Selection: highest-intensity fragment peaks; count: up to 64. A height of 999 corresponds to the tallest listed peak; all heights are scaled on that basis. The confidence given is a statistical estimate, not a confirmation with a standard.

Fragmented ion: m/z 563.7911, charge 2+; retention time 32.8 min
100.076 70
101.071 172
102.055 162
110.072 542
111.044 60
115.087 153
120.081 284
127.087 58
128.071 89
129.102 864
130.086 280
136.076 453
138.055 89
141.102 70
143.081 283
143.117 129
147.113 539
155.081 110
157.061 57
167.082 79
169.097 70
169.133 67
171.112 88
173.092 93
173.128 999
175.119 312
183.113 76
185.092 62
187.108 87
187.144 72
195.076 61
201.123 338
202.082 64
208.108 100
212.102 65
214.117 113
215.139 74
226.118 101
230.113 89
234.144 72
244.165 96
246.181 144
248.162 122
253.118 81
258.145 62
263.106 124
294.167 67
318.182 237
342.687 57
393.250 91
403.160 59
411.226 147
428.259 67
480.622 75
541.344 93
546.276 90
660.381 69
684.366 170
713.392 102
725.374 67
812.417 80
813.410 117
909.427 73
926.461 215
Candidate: SLNSNSIYTK (confidence 0.99)
Modified residues: none | Mass error: +0.9 ppm | Share of listed intensity explained: 43% | Bonds covered: 6 of 9 | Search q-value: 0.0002 | Source protein: Poly [ADP-ribose] polymerase (Parp, P35875) | Residues: 491-500 | Protein's organism: Drosophila melanogaster | Measured neutral mass: 1125.568 Da | Order taken from the database: S1-L2, N5-I7
Ions assigned:
100.076 70 n/a
101.071 172 n/a
102.055 162 n/a
110.072 542 n/a
111.044 60 n/a
115.087 153 n/a
120.081 284 n/a
127.087 58 n/a
128.071 89 n/a
129.102 864 y1-H2O
130.086 280 y1-NH3
136.076 453 immonium Y
138.055 89 n/a
141.102 70 n/a
143.081 283 n/a
143.117 129 n/a
147.113 539 y1
155.081 110 n/a
157.061 57 n/a
167.082 79 n/a
169.097 70 n/a
169.133 67 n/a
171.112 88 n/a
173.092 93 n/a
173.128 999 a2
175.119 312 n/a
183.113 76 b2-H2O
185.092 62 n/a
187.108 87 n/a
187.144 72 n/a
195.076 61 n/a
201.123 338 b2
202.082 64 n/a
208.108 100 n/a
212.102 65 n/a
214.117 113 n/a
215.139 74 n/a
226.118 101 n/a
230.113 89 n/a
234.144 72 n/a
244.165 96 n/a
246.181 144 n/a
248.162 122 y2
253.118 81 n/a
258.145 62 n/a
263.106 124 n/a
294.167 67 n/a
318.182 237 n/a
342.687 57 n/a
393.250 91 n/a
403.160 59 NSNS internal
411.226 147 y3
428.259 67 n/a
480.622 75 n/a
541.344 93 n/a
546.276 90 n/a
660.381 69 n/a
684.366 170 n/a
713.392 102 n/a
725.374 67 y6
812.417 80 y7
813.410 117 n/a
909.427 73 y8-NH3
926.461 215 y8

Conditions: Taxonomy: Drosophila melanogaster. Digestion of the proteins employed trypsin. Which instrument and fragmentation? Q Exactive and HCD.